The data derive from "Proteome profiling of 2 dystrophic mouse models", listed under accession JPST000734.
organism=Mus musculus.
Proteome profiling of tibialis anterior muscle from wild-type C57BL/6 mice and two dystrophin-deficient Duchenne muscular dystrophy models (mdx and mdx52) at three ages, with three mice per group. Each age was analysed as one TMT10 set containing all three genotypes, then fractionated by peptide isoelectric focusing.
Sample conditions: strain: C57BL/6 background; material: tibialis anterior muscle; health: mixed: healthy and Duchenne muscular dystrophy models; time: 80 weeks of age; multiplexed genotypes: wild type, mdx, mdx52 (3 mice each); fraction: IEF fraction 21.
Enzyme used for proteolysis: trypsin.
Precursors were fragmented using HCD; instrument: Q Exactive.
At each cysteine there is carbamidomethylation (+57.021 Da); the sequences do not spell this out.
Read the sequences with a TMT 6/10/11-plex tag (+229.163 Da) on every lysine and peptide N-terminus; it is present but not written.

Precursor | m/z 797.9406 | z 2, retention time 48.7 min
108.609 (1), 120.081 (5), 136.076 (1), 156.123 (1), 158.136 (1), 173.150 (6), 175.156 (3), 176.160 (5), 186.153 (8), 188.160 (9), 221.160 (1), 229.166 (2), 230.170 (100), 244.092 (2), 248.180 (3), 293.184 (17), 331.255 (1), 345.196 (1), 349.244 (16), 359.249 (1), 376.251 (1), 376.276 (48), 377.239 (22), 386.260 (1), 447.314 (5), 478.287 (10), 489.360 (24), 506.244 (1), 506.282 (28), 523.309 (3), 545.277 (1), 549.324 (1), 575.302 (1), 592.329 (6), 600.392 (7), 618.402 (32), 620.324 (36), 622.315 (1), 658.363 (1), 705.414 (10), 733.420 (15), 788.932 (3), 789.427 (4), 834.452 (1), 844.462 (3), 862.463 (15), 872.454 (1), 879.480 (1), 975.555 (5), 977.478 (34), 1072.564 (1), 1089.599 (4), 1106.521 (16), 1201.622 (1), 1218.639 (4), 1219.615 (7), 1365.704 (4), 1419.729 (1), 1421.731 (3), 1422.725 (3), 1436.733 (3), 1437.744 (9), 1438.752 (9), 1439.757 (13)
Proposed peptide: FENIEDEIK
Confidence: 99%
Competing matches: -
PTMs: only the fixed ones | Chemical formula: C66[13C]8H117N13[15N]2O23 | Monoisotopic mass: 1593.8656 Da | Cleavages seen: 6 of 8 | Precursor neutral mass: 1593.867 Da
Fragment ions:
108.609 1 ?
120.081 5 imm F
136.076 1 ?
156.123 1 ?
158.136 1 ?
173.150 6 ?
175.156 3 ?
176.160 5 ?
186.153 8 ?
188.160 9 ?
221.160 1 ?
229.166 2 ?
230.170 100 tag ion
244.092 2 EN internal
248.180 3 ?
293.184 17 ?
331.255 1 ?
345.196 1 ?
349.244 16 a1
359.249 1 y1-NH3
376.251 1 ?
376.276 48 y1
377.239 22 b1
386.260 1 ?
447.314 5 ?
478.287 10 a2
489.360 24 y2
506.244 1 ?
506.282 28 b2
523.309 3 ?
545.277 1 ?
549.324 1 ?
575.302 1 ?
592.329 6 a3
600.392 7 y3-H2O
618.402 32 y3
620.324 36 b3
622.315 1 ?
658.363 1 ?
705.414 10 ?
733.420 15 ?
788.932 3 prec-H2O++
789.427 4 prec-NH3++
834.452 1 ?
844.462 3 y5-H2O
862.463 15 ?
872.454 1 ?
879.480 1 ?
975.555 5 y6
977.478 34 b6
1072.564 1 y7-NH3
1089.599 4 y7
1106.521 16 b7
1201.622 1 y8-NH3
1218.639 4 y8
1219.615 7 b8
1365.704 4 ?
1419.729 1 ?
1421.731 3 ?
1422.725 3 ?
1436.733 3 ?
1437.744 9 ?
1438.752 9 ?
1439.757 13 ?